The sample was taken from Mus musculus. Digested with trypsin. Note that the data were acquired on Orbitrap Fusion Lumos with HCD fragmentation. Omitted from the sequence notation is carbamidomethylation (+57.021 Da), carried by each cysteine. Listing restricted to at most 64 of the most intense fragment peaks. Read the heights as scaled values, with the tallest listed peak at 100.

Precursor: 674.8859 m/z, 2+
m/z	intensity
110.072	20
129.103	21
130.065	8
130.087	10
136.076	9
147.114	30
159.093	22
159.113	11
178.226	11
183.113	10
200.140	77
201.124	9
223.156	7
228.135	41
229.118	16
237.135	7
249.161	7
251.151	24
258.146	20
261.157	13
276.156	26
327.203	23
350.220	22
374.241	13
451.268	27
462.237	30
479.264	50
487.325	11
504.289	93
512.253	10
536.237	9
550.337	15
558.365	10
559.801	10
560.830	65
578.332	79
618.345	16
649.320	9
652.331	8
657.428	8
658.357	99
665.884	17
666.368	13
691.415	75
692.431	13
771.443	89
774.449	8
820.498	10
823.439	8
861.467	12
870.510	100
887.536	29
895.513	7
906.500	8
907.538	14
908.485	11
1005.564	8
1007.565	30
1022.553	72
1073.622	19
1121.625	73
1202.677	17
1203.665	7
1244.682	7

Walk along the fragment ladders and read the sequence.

Precursor neutral mass is 1347.757 Da (m/z 674.8859, charge state 2+).

Take water plus a proton (19.018) as the start and read the y series from the C-terminus:
y1 147.114: +128.096 = K
y2 276.156: +129.042 = E
y3 462.237: +186.081 = W
y5 658.357: +196.120 = a gap that may be P + V (this step gives no order)
y6 771.443: +113.086 = L/I
y7 870.510: +99.067 = V
y8 1007.565: +137.055 = H
Beyond the last y ion, up to the whole peptide (MH+): 341.20 = a stretch that the mass alone does not identify

b ladder, starting at 1.007 for a proton, read from the N-terminus:
b2 229.118: +228.111 = a gap that may be D + L/I, or E + V, or M + P (this step gives no order)
b4 479.264: +250.146 = a gap that may be H + L/I (this step gives no order)
b5 578.332: +99.068 = V
b6 691.415: +113.083 = L/I
b8 887.536: +196.121 = a gap that may be P + V (this step gives no order)
b9 1073.622: +186.086 = W
Last b ion to whole peptide (MH+, less water): 257.13 = a gap that may be A + W, or E + K, or R + T (this step gives no order)

From b 229.118, y 1007.565 and the neutral mass: 113.09 = L/I

That gives {228.111}LHVL{196.121}WEK; these steps do not settle the rest. Mass does not tell L from I, so L stands for either.

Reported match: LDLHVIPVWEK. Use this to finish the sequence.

LD weighs 228.111, for the gap of 228.111.
PV weighs 196.121, for the gap of 196.121.
Calculated mass 1347.755 Da; observed 1347.757 Da.

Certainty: very strong
Annotated peaks: immonium H 110.07, y1-H2O 129.10, y1-NH3 130.09, y1 147.11, immonium W 159.09, a2 201.12, internal LH-CO 223.16, b2 229.12, internal HV 237.14, internal LH 251.15, y2-H2O 258.15, y2 276.16, internal LHV 350.22, a4 451.27, y3 462.24, b4 479.26, y8 2+ 504.29, internal PVWE 512.25, a5 550.34, y9 2+ 560.83, b5 578.33, y10 2+ 618.35, y5 658.36, precursor-H2O 2+ 665.88, precursor-NH3 2+ 666.37, b6 691.42, y6 771.44, y7 870.51, b8 887.54, y8 1007.57, b9 1073.62